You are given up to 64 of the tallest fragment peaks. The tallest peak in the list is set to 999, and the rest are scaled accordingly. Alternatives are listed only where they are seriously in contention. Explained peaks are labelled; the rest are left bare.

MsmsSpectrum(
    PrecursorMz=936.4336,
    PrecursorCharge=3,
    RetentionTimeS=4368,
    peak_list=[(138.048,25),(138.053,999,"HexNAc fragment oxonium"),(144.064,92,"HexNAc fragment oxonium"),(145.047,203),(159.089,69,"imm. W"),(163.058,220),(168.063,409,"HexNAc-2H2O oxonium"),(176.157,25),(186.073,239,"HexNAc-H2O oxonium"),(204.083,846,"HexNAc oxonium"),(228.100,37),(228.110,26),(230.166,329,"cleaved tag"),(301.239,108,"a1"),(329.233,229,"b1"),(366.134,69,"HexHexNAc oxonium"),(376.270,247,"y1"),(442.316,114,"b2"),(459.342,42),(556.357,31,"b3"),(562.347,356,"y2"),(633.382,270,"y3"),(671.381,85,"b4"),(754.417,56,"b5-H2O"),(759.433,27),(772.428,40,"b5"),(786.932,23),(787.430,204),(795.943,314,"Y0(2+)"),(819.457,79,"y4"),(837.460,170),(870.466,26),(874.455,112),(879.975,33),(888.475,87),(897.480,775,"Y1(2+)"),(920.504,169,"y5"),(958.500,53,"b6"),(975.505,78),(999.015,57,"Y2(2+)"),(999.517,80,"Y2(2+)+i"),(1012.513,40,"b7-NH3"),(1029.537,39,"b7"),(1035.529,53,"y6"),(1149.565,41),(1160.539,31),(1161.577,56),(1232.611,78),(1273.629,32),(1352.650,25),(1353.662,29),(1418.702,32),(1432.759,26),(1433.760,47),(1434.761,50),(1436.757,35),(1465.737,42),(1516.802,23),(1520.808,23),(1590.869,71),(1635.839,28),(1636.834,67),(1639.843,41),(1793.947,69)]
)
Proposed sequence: [TMT6plex]-VINDTWAWK[TMT6plex] with an N-glycan of about 1216 Da, composition not settled
Confidence: 90%
Close rivals: nothing close
Measured neutral mass: 2806.279 Da

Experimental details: Sample: Mus musculus. Experimental condition: run type: fraction series; material: striatum; mixed conditions: vehicle + L-dopa and sitagliptin + L-dopa; fraction: fraction 11. The digesting enzyme was trypsin. Acquisition details: instrument Orbitrap Exploris 240, fragmentation HCD.